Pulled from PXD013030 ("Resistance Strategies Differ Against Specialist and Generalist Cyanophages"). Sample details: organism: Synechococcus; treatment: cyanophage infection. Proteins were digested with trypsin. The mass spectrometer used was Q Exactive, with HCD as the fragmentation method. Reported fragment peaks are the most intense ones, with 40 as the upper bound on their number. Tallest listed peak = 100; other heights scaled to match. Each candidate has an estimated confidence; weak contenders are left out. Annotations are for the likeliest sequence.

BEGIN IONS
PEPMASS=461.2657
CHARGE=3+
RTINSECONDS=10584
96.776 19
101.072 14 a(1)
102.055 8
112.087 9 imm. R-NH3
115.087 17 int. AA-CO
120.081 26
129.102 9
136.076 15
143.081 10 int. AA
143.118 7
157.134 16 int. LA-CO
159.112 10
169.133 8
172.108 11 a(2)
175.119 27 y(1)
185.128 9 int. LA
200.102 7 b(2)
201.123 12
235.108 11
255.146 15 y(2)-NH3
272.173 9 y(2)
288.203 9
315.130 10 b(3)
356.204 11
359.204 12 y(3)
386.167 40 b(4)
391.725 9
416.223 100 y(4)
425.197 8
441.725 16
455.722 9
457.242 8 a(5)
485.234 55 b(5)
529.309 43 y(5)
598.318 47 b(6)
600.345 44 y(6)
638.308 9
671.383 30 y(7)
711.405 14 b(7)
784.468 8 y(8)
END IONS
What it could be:
  (+57.02)-AADAVLLAAIGSPR, probability 70%